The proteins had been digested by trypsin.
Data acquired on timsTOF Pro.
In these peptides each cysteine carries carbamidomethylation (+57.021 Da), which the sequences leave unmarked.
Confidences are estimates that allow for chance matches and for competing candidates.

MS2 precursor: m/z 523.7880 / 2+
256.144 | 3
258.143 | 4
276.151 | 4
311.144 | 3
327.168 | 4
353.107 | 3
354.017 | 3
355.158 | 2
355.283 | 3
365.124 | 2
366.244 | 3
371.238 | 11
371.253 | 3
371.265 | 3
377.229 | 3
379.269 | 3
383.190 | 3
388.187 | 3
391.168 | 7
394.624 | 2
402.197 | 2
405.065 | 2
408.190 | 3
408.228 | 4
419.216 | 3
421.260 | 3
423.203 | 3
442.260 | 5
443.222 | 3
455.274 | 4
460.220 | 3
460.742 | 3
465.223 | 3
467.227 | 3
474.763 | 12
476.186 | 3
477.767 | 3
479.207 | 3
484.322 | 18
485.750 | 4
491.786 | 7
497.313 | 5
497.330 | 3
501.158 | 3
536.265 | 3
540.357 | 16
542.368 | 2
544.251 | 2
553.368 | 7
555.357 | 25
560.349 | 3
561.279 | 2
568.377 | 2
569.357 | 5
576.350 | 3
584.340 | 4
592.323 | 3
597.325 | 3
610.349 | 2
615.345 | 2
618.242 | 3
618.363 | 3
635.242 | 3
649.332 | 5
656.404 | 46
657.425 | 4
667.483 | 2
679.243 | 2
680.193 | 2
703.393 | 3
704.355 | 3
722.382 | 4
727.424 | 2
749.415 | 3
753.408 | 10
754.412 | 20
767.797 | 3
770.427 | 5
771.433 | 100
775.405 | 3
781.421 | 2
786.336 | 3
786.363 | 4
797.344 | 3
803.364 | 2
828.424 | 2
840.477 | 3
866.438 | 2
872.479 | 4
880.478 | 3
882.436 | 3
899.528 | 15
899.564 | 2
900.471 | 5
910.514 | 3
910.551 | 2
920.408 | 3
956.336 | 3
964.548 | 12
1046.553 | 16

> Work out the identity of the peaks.
371.238,y3 +VPR
484.322,y4 +L
555.357,y5 +A
656.404,y6 +T
771.433,y7 +D
899.528,y8 +K
391.168,b3 +M[+15.9949]KD
775.405,b7
754.412,y7-NH3
327.168,b3-CH4SO
491.786,precursor-CH4SO(2+)

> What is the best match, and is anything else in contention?
1. M[+15.9949]KDTALVPR | firm

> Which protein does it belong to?
Low-density lipoprotein receptor-related protein 2-like isoform X2 (LOC113072713, A0A6P6MYQ4, Carassius auratus), residues 923 to 931 (not unique: other genes encoding it, 5).

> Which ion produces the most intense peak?
You are looking at y7 at m/z 771.433, which corresponds to the last 7 residues (DTALVPR), charge 1+.